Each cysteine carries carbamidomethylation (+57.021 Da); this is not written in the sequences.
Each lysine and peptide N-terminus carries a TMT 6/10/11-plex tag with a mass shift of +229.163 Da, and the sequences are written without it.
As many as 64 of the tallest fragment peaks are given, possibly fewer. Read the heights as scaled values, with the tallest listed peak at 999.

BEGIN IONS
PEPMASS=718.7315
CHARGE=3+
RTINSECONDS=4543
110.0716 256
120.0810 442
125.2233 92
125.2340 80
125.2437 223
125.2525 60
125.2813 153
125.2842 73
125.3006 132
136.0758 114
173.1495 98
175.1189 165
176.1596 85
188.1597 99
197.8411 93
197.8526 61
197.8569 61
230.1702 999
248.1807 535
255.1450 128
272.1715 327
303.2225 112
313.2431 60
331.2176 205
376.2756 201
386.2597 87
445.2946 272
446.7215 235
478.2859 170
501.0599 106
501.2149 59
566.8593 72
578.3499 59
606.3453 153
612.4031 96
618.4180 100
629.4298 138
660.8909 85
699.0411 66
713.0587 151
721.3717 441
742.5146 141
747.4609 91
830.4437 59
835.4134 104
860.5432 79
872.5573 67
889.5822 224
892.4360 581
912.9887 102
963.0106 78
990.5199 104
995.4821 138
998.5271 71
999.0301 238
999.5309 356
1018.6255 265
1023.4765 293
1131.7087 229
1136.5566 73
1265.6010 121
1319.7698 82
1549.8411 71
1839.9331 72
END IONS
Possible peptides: {"TFQDNGMLEFLKPR": "99%"}
Modified residues: only the fixed ones; Elemental formula: C92[13C]8H158N22[15N]2O26S; Theoretical neutral mass: 2153.1709 Da; Backbone bonds with an ion: 13 of 13; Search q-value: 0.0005; Organism: Gadus morhua; Observed mass: 2153.173 Da
Peak assignments:
* 120.0810 = immonium F
* 175.1189 = y1+
* 230.1702 = cleaved tag
* 255.1450 = y2-NH3+
* 272.1715 = y2+
* 303.2225 = a1+
* 331.2176 = b1+
* 445.2946 = y5++
* 478.2859 = b2+
* 578.3499 = a3+
* 606.3453 = b3+
* 612.4031 = y3-NH3+
* 618.4180 = internal FLK
* 629.4298 = y3+
* 713.0587 = precursor-NH3+++
* 721.3717 = b4+
* 742.5146 = y4+
* 747.4609 = internal EFLK
* 830.4437 = y12-NH3++
* 835.4134 = b5+
* 872.5573 = y5-NH3+
* 889.5822 = y5+
* 892.4360 = b6+
* 995.4821 = a7+
* 1018.6255 = y6+
* 1023.4765 = b7+
* 1131.7087 = y7+
* 1136.5566 = b8+
* 1265.6010 = b9+
* 1319.7698 = y9+

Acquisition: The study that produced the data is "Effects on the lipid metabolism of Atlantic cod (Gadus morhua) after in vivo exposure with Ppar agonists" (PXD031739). The sample under study is from Gadus morhua. Sample details: material: liver. Proteins were subjected to digestion with trypsin. How were the spectra acquired? On Q Exactive, using HCD.